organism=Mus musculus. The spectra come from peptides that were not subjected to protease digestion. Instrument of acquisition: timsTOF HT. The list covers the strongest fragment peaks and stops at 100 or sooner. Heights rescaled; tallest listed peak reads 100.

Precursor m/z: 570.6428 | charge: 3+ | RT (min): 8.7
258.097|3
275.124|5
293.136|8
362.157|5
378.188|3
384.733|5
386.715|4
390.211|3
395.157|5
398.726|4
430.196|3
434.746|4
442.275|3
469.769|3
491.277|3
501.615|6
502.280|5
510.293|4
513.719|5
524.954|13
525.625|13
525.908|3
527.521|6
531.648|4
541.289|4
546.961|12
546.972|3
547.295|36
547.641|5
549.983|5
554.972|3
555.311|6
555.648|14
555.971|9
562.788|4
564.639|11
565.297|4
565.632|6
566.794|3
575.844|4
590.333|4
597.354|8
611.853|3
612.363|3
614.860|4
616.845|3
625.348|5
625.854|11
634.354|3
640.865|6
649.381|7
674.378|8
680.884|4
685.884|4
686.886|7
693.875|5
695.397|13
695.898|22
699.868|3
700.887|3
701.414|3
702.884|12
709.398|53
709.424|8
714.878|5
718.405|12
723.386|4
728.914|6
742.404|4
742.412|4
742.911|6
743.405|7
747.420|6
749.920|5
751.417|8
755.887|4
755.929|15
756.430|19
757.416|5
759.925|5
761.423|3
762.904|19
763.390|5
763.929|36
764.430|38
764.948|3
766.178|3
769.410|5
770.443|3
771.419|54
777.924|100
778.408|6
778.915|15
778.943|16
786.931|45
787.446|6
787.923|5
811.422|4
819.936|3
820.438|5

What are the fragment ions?
y2 293.136
y3 430.196
y10 2+ 566.794
y14 2+ 771.419
y15 2+ 819.936
y15 3+ 546.961
b7 649.381
b8 2+ 398.726
b10 2+ 469.769
b12 2+ 597.354
b13 2+ 640.865
b14 2+ 709.398
b15 2+ 777.924
y2-H2O 275.124
y6-NH3 2+ 378.188
y14-NH3 2+ 762.904
y15-NH3 2+ 811.422
b8-NH3 2+ 390.211
b11-H2O 2+ 510.293
b14-NH3 2+ 700.887
b15-NH3 2+ 769.410
prec-H2O 3+ 564.639
internal SHH 362.157
y15 2+ iso1 820.438

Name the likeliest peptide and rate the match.
APPGRVAFAAVRSHHH
Probability: 0.99